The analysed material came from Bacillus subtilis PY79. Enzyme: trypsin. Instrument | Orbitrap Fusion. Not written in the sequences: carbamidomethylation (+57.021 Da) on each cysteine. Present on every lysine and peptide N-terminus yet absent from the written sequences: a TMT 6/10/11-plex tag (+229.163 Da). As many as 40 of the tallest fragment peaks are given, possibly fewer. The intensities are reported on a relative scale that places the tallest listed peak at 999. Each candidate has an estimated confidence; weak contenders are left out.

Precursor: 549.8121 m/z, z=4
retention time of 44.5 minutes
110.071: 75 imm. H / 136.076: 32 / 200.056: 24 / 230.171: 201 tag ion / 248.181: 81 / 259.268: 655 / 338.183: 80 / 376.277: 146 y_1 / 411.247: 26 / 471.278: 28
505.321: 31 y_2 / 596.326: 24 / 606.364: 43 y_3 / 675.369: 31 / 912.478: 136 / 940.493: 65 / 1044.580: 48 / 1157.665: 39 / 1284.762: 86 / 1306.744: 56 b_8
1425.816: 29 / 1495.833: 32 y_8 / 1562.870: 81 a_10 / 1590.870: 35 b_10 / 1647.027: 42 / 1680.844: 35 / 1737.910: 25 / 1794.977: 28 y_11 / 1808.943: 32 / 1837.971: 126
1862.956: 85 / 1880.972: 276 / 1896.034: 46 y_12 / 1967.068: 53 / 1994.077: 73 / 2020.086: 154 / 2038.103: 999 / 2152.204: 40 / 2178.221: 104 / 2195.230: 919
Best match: ATGLEKPEFHTEK with a sodium ion in place of a proton (+21.982 Da); the site is not settled, probability 0.40
Neutral mass: 2195.219 Da